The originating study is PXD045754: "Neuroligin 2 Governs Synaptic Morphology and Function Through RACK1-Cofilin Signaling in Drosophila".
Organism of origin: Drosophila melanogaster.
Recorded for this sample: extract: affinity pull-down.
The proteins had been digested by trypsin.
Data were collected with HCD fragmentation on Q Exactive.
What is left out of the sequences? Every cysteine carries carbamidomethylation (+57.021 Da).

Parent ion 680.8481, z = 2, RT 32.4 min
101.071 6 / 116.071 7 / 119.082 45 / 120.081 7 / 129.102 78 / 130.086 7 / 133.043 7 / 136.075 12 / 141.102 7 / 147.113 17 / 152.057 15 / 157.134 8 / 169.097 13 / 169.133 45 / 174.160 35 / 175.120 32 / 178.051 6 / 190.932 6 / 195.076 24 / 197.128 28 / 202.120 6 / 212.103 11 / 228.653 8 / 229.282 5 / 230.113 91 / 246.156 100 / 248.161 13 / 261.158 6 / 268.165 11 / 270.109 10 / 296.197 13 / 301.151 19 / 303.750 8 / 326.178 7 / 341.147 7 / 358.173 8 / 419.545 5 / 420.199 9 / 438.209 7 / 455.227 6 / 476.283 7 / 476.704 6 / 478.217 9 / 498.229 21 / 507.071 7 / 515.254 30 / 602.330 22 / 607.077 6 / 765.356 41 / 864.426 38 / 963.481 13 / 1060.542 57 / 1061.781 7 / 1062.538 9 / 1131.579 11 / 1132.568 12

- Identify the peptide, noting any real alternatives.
  TQAPVVSYPGDAR (99%)

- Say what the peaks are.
  175.120,y1
246.156,y2
515.254,y5
765.356,y7
864.426,y8
963.481,y9
1060.542,y10
1131.579,y11
230.113,b2
301.151,b3
498.229,y5-NH3
212.103,b2-H2O
202.120,a2
141.102,int. AP-CO
169.097,int. AP
169.133,int. PV-CO
197.128,int. PV
268.165,int. APV
270.109,int. PGD
296.197,int. PVV
341.147,int. PGDA
101.071,immonium Q
136.075,immonium Y

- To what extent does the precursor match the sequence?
  Calculated m/z: 680.8464; error: +2.5 ppm.

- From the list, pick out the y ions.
  y1, y2, y5, y7, y8, y9, y10 and y11.